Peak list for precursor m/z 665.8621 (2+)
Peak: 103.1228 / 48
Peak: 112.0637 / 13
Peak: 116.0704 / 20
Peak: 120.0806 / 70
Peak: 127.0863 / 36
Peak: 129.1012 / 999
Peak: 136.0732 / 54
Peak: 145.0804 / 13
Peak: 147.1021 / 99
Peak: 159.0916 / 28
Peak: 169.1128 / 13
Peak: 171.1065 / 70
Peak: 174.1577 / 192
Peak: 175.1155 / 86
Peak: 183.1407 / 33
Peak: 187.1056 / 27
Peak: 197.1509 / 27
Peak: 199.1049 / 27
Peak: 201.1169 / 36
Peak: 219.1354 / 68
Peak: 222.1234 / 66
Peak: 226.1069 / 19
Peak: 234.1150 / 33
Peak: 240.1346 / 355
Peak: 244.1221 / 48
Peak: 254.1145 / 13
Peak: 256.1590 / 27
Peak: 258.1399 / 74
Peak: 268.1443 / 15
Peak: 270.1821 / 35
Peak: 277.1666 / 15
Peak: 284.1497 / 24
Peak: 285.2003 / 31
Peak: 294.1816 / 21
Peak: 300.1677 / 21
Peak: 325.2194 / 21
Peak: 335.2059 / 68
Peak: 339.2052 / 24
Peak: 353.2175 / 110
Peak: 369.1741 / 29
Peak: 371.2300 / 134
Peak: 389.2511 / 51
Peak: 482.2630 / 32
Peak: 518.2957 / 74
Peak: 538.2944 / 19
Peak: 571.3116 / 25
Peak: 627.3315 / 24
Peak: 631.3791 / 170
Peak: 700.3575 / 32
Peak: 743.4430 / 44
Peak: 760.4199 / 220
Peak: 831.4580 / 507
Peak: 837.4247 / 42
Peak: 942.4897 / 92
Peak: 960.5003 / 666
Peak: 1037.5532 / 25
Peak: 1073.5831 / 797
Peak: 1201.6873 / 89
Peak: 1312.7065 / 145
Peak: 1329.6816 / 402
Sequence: EKLEAELETIR
Estimated confidence: near certain, 99%
Modifications: none | Calculated mass: 1329.7140 Da | Precursor error: -3.3 ppm | Bonds covered: 9 of 10 | Residues the ladder does not order: T9-I10
Marked peaks: 1073.5831 is y9+, 960.5003 is y8+, 831.4580 is y7+, 240.1346 is b2-H2O+, 760.4199 is y6+, 631.3791 is y5+, 371.2300 is b3+, 353.2175 is b3-H2O+, 942.4897 is b8+, 1201.6873 is y10+, 175.1155 is y1+, 258.1399 is b2+, 518.2957 is y4+, 389.2511 is y3+, 700.3575 is b6+, 482.2630 is b4-H2O+, 571.3116 is b5+

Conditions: enzyme=trypsin.